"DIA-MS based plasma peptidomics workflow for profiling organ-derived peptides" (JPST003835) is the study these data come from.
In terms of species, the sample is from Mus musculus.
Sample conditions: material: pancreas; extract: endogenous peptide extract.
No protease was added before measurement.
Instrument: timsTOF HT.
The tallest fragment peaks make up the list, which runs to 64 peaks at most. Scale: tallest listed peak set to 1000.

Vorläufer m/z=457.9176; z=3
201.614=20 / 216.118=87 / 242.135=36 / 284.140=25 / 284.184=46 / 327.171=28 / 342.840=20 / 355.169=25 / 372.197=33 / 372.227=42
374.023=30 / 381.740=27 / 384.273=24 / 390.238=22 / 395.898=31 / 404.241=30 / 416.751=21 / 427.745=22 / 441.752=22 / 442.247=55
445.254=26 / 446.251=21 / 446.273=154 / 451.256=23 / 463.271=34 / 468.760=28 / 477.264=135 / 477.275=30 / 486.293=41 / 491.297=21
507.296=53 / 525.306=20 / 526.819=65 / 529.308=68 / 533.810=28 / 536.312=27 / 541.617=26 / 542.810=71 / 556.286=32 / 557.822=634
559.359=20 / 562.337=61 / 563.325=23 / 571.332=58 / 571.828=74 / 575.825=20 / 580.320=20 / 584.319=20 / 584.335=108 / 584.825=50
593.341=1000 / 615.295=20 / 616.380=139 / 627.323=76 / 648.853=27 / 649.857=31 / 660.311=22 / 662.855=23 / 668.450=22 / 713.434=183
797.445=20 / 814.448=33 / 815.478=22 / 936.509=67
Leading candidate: GEAGSRTPGLGRIT
Assignment confidence: 99%
PTMs: none
Intensity explained: 58%
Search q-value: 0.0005
Taxon: Mus musculus
Order not fixed by the main ion series: G1-E2, S5-T7, G11-T14
Fragment assignments:
- y4, 446.27
- y5, 559.36
- y6, 616.38
- y7, 713.43
- y10++, 529.31
- y11++, 557.82
- y12++, 593.34
- y12+++, 395.90
- y3-NH3, 372.23
- y12-H2O++, 584.34
- y12-NH3++, 584.83
- y13-H2O++, 648.85
- int AGSR, 372.20